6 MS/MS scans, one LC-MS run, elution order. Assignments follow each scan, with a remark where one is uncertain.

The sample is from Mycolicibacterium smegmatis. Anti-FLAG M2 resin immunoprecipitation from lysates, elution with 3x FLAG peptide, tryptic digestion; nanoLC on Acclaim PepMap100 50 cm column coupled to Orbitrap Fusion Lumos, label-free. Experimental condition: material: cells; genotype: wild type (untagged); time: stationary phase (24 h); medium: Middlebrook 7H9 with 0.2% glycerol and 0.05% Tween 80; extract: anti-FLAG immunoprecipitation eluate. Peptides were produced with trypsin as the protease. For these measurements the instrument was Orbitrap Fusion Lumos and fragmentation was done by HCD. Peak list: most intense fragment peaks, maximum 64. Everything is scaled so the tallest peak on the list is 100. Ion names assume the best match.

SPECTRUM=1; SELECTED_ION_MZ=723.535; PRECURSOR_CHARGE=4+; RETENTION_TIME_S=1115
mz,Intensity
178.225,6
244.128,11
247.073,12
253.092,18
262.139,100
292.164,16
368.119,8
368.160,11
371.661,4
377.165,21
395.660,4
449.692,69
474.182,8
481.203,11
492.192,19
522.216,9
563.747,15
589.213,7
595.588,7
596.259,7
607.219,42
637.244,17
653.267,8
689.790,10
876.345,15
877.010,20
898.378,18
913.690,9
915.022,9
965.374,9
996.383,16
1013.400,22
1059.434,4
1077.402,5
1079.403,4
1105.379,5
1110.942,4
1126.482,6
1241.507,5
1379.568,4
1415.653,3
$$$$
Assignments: none made
Sequences that fit: none found

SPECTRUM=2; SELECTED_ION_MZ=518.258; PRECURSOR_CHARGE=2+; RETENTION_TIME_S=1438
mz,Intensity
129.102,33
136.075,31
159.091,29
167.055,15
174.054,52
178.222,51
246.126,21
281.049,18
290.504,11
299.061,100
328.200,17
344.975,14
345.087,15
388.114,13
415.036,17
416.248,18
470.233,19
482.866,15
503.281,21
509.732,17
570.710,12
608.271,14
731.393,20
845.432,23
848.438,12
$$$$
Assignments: none made
Sequences that fit: unassigned

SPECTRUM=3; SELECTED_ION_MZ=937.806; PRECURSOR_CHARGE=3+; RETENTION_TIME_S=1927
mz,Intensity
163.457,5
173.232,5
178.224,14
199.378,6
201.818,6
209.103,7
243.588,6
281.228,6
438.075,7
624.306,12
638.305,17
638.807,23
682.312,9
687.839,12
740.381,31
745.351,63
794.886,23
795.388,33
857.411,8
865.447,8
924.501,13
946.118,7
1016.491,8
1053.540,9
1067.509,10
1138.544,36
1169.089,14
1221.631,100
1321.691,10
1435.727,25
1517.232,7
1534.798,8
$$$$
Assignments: none made
Sequences that fit: no peptide assigned

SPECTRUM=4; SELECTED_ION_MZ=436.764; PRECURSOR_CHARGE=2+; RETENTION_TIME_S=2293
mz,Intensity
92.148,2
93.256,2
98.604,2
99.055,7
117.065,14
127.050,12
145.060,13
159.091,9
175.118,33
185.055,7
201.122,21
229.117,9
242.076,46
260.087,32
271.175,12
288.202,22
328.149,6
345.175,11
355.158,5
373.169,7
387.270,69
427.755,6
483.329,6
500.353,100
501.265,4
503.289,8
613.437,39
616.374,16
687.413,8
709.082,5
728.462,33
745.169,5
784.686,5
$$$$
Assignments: {"175.118": "y1 +R", "288.202": "y2 +L", "387.270": "y3 +V", "500.353": "y4 +L", "373.169": "b3 +DEK", "271.175": "y2-NH3", "483.329": "y4-NH3", "355.158": "b3-H2O", "345.175": "a3", "427.755": "precursor-H2O(2+)"}
Sequences that fit:
  DEKLVLR (0.65)

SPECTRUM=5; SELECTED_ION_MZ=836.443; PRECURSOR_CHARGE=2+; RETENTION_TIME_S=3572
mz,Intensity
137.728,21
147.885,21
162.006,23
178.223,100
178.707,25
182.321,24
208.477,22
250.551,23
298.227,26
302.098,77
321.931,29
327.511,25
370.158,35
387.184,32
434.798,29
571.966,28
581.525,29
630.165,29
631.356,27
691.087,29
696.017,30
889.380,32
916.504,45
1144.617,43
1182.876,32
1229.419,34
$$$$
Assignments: none made
Sequences that fit: none found

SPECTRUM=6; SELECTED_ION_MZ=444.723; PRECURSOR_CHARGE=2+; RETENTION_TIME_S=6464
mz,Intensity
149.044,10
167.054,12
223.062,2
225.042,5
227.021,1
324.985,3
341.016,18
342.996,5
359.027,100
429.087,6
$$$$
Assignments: none made
Sequences that fit: none found